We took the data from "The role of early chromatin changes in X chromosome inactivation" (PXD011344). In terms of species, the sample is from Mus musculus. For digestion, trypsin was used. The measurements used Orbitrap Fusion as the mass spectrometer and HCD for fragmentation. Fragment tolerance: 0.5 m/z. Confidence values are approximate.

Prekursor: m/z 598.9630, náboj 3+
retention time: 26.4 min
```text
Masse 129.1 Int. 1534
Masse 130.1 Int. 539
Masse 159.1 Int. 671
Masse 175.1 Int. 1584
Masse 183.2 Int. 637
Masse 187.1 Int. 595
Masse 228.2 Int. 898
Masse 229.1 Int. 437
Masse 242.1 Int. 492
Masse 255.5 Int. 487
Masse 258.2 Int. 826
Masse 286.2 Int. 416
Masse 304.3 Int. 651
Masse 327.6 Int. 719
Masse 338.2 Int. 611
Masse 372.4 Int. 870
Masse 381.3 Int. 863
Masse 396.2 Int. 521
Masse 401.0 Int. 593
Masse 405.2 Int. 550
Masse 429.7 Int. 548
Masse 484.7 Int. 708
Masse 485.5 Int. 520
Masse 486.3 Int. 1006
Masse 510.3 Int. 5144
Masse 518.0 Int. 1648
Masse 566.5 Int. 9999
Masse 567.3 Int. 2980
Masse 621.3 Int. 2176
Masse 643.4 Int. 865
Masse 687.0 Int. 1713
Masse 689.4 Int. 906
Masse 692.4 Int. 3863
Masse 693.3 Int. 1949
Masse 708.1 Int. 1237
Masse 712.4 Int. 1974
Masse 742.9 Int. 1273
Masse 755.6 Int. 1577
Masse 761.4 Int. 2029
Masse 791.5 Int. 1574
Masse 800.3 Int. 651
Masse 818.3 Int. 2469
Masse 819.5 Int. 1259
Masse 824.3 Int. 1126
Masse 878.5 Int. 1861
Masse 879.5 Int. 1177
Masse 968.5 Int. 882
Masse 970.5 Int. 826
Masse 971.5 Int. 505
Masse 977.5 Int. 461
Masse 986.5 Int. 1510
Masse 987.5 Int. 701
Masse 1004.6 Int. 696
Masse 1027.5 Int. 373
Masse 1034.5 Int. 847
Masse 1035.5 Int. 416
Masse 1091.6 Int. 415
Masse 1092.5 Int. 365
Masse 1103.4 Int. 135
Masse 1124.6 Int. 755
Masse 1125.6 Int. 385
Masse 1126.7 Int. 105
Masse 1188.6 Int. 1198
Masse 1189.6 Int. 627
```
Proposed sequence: KGSSGNASEVSVACLTER
Probability: 0.99
Formula: C71H123N23O29S
Monoisotopic mass: 1793.8578 Da
Error: +5.2 ppm
Matched intensity: 34%
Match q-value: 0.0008
From protein: Cytospin-A (Specc1l, Q2KN98)
Taxon: Mus musculus
Neutral mass: 1793.867 Da
Residues the ladder does not order: K1-S8, C14-L15
Fragment ions:
m/z 175.1: y1
m/z 304.3: y2
m/z 405.2: y3
m/z 621.3: y5
m/z 692.4: y6
m/z 791.5: y7
m/z 396.2: y7^2
m/z 878.5: y8
m/z 977.5: y9
m/z 689.4: b8
m/z 818.3: b9
m/z 1004.6: b11
m/z 1103.4: b12
m/z 286.2: y2-18
m/z 800.3: b9-18
m/z 986.5: b11-18
m/z 687.0: b15-18^2
m/z 693.3: y6+i
m/z 819.5: b9+i
m/z 879.5: y8+i
m/z 987.5: b11-18+i